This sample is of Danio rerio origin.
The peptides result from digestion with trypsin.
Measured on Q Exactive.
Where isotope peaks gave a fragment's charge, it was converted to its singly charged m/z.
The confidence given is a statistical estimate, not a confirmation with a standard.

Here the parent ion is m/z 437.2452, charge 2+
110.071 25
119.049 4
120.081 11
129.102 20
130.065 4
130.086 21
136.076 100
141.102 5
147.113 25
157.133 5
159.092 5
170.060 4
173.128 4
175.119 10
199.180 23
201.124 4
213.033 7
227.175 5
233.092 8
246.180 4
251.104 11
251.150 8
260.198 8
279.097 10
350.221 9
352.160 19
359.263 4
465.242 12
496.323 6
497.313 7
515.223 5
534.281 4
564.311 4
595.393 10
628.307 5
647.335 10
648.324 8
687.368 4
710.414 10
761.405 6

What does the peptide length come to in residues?
Number of residues: 7.

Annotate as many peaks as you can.
147.11  y1
246.18  y2
359.26  y3
496.32  y4
595.39  y5
710.41  y6
279.10  b2
515.22  b4
628.31  b5
129.10  y1-H2O
130.09  y1-NH3
251.10  a2
251.15  int. HL
352.16  int. DVH
465.24  int. DVHL
110.07  imm. H
136.08  imm. Y

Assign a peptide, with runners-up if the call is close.
YDVHLVK
Estimated confidence: 99%

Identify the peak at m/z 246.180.
The peak at m/z 246.180 comes from y2, that is, the last 2 residues (VK), charge 1+.

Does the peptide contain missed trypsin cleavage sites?
None were missed.

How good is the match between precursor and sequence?
Calculated m/z: 437.2451; error: +0.3 ppm.

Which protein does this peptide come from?
Glutamate receptor (si:ch211-251b21.1, B8JLR6), residues 62 to 68.